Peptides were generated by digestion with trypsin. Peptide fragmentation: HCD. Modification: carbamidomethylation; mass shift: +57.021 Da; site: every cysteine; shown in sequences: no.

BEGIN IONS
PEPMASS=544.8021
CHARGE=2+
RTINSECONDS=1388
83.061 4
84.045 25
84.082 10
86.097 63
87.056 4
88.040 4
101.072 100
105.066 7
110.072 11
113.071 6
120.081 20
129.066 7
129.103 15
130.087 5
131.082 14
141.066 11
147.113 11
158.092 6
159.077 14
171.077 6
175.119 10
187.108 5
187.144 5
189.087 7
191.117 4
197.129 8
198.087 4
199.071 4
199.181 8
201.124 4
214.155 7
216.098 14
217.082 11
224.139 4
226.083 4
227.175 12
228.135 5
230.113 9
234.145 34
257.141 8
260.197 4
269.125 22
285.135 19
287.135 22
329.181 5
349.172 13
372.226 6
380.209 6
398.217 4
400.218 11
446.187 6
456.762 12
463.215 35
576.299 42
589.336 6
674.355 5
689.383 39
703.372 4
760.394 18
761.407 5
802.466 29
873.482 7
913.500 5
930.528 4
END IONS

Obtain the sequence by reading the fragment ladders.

The precursor is at m/z 544.8021, its charge is 2+, and its neutral mass is 1087.590 Da.

y ions, from the C-terminus, starting at water plus a proton (19.018):
y1 147.113: +128.095 = K
y2 234.145: +87.032 = S
y3 349.172: +115.027 = D
y4 463.215: +114.043 = N
y5 576.299: +113.084 = L/I
y6 689.383: +113.084 = L/I
y7 802.466: +113.083 = L/I
y8 930.528: +128.062 = Q
Intact peptide (MH+) less the final y ion: 158.07 = maybe A + S, or G + T; order not shown

b ladder, read from the N-terminal end, beginning with a proton (1.007):
b2 159.077: +158.070 = maybe A + S, or G + T; order not shown
b3 287.135: +128.058 = Q
b4 400.218: +113.083 = L/I

What the steps support is [158.070]QLLLNDSK; they leave the rest open. L = Leu or Ile.

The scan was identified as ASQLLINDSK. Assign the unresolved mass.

AS weighs 158.069, for the gap of 158.070.
Its calculated mass is 1087.587 Da, and the precursor gives 1087.590.

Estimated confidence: very high, 99%
Labelled peaks:
- y1, 147.113
- y2, 234.145
- y3, 349.172
- y4, 463.215
- y5, 576.299
- y6, 689.383
- y7, 802.466
- y8, 930.528
- b2, 159.077
- b3, 287.135
- b4, 400.218
- y1-H2O, 129.103
- y1-NH3, 130.087
- y4-NH3, 446.187
- y8-NH3, 913.500
- y8-H2O²⁺, 456.762
- b2-H2O, 141.066
- b3-H2O, 269.125
- a2, 131.082
- a4, 372.226
- int(SQ-H2O), 198.087
- int(LL-CO), 199.181
- int(SQ), 216.098
- int(LL), 227.175
- int(IN), 228.135
- int(SQL), 329.181
- imm Q-NH3, 84.045
- imm K-NH3, 84.082
- imm L/I, 86.097
- imm N, 87.056
- imm D, 88.040
- imm Q, 101.072